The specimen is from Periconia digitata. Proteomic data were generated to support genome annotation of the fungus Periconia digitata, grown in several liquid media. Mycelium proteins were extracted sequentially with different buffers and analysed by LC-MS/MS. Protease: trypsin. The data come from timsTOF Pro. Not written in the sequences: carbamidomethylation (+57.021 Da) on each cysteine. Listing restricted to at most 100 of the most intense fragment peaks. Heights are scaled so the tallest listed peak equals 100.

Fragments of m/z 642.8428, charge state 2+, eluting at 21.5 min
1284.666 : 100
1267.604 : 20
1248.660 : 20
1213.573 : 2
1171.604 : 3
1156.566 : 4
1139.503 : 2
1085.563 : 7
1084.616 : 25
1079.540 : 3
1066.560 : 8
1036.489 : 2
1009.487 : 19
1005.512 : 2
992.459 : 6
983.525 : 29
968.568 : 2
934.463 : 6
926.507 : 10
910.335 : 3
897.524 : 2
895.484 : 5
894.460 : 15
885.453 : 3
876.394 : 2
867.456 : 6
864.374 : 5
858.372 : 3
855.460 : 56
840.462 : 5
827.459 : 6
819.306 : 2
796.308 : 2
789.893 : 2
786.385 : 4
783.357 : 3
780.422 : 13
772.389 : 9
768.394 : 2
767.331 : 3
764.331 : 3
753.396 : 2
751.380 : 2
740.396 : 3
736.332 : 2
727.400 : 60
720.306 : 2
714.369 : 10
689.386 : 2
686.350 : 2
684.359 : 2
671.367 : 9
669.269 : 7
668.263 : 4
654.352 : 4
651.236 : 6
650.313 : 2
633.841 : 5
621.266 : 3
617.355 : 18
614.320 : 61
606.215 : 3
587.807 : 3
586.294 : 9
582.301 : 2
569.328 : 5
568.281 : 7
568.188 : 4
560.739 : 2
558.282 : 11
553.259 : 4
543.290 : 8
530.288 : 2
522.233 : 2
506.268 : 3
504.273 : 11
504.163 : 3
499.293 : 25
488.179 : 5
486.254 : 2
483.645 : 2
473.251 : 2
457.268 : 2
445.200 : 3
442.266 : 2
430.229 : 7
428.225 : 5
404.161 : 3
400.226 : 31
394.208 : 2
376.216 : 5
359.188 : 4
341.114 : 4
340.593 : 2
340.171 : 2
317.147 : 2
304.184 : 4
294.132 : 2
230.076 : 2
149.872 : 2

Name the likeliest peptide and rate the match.
LSTGAQIDVPGAR - secure

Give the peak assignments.
- 359.188: b4
- 400.226: y4
- 428.225: y8^2+
- 430.229: b5
- 499.293: y5
- 530.288: a6
- 558.282: b6
- 586.294: y12^2+
- 614.320: y6
- 633.841: p-H2O^2+
- 671.367: b7
- 727.400: y7
- 768.394: b8-H2O
- 786.385: b8
- 855.460: y8
- 867.456: b9-H2O
- 885.453: b9
- 926.507: y9
- 983.525: y10
- 1066.560: y11-H2O
- 1171.604: y12

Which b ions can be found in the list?
b4, b5, b6, b7, b8 and b9.